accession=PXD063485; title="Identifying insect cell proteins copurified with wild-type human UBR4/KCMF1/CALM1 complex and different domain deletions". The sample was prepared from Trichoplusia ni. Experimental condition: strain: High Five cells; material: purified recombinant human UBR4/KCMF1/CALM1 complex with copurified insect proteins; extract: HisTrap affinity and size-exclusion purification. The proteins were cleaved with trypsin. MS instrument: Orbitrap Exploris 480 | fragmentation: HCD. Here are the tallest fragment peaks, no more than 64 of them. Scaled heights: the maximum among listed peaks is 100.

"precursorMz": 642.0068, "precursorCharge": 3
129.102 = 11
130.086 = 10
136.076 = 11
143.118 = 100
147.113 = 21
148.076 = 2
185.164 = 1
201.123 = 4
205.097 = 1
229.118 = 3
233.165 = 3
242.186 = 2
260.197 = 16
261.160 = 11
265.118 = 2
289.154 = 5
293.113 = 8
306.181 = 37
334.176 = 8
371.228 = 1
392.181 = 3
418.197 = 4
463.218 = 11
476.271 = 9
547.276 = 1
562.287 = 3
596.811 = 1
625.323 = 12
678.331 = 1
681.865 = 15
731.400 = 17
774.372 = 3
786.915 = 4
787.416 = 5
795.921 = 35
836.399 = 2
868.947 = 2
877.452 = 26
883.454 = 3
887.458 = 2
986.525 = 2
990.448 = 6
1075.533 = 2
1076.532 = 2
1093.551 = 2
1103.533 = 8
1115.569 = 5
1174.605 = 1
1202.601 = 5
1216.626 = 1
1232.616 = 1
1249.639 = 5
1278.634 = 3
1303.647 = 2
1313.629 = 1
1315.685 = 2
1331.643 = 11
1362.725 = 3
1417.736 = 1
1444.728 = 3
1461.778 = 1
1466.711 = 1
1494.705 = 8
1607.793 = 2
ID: (+57.02)-LYEVLGVTRSASDSEIK - fairly high
Molecular formula: C83H138N22O30
Share of listed intensity explained: 80%
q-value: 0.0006
Measured neutral mass: 1922.999 Da
Order not shown by the fragments: T8-R9, S10-A11, S12-D13, S14-E15
Identified fragments:
- 129.10: y1-H2O
- 130.09: y1-NH3
- 136.08: immonium Y
- 143.12: a1
- 147.11: y1
- 201.12: internal VT
- 229.12: internal EV
- 242.19: y2-H2O
- 260.20: y2
- 265.12: internal YE-CO
- 293.11: internal YE
- 306.18: a2
- 334.18: b2
- 371.23: y3-H2O
- 392.18: internal YEV
- 463.22: b3
- 476.27: y4
- 547.28: y10^2
- 562.29: b4
- 596.81: y11^2
- 625.32: y12^2
- 678.33: y6
- 681.87: y13^2
- 731.40: y14^2
- 786.92: y15-H2O^2
- 787.42: y15-H2O^2 M+1
- 795.92: y15^2
- 836.40: y8
- 877.45: y16^2
- 1075.53: y10-H2O
- 1076.53: y10-NH3
- 1093.55: y10
- 1174.61: y11-H2O
- 1232.62: y12-NH3
- 1249.64: y12
- 1362.73: y13
- 1461.78: y14